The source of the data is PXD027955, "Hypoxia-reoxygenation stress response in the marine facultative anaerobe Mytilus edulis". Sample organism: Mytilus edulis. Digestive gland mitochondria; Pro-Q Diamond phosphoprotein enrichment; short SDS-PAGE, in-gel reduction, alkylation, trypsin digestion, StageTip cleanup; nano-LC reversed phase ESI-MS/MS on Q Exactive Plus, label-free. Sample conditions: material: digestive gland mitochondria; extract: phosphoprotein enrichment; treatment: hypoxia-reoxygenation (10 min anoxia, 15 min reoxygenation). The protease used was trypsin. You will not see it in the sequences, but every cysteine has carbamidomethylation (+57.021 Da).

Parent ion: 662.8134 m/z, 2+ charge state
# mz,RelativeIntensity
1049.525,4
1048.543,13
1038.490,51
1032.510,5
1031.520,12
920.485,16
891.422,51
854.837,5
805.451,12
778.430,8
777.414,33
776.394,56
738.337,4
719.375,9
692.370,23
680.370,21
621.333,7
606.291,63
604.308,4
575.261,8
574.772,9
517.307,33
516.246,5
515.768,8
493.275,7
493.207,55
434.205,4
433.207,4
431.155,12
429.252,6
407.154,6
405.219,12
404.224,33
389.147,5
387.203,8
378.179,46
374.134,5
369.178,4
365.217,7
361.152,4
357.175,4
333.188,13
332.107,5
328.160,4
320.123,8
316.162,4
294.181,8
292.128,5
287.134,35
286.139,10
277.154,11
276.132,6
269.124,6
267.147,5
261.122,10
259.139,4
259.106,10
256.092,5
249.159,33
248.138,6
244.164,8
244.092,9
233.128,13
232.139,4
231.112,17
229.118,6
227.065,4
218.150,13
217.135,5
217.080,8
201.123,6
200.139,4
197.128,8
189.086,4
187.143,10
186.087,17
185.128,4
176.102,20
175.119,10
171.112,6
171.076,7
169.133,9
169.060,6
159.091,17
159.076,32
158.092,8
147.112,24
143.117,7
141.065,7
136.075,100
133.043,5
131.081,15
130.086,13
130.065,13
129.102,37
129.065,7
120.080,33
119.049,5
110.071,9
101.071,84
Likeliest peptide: TGQFDGIIDCAK
Reliability: near certain
Molecular formula: C56H89N15O20S
Theoretical neutral mass: 1323.6129 Da
Backbone bonds with an ion: 10 of 11
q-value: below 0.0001
Source protein: SLC25A23S (MEDL_18831, A0A8S3RCR9)
Organism: Mytilus edulis
Precursor neutral mass: 1323.612 Da
Peak annotations:
mz,ion
101.07,imm Q
606.29,y5
776.39,y7
493.21,y4
1038.49,y9
891.42,y8
378.18,y3
129.10,y1-H2O
287.13,b3
120.08,imm F
159.08,b2
147.11,y1
131.08,a2
218.15,y2
130.09,y1-NH3
286.14,int. DGI
719.38,y6
574.77,y10-H2O(2+)
575.26,y10-NH3(2+)
320.12,int. FDG
141.07,b2-H2O
201.12,y2-NH3
269.12,b3-H2O
133.04,imm C(cam)
389.15,int. IDC
361.15,y3-NH3
433.21,int. FDGI
200.14,y2-H2O
434.21,b4
259.14,a3